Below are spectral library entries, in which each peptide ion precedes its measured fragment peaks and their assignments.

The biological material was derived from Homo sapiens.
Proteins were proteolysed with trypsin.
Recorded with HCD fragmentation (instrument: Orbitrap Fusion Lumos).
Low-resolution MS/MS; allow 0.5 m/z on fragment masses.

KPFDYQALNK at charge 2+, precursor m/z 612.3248
120.24:153 <immonium F>
129.13:384 <y1-H2O>
130.05:138
136.09:98 <immonium Y>
147.11:191 <y1>
169.13:95
175.10:132
178.07:150
189.23:107
197.17:98
204.23:104
205.12:90
210.13:318
217.09:163
226.16:193 <b2>
235.08:283
244.11:137 <y2-NH3>
249.11:97
261.16:127 <y2>
287.22:89 <y5++>
292.14:87
321.13:120
341.19:214
351.15:160
355.18:112 <b3-H2O>
356.05:100
357.10:160
373.15:90 <b3>
381.23:214
402.02:108
409.21:390
420.22:290
438.25:999
439.23:117
448.51:192
449.35:130
466.27:257
484.26:138
499.35:107
525.31:101
529.36:101
548.27:93 <y9++>
548.88:116
559.26:185
573.28:142 <y5>
576.38:97
594.35:495
595.32:148
603.61:305 <parent-H2O++>
604.40:135
606.41:136
699.45:221
700.33:94
850.37:119 <b7>
851.39:134 <y7>
879.39:114
900.46:93
992.43:168
998.51:105 <y8>
999.48:91
1008.42:104
1095.49:228 <y9>
1096.52:218
1111.43:220
Estimated probability: 0.99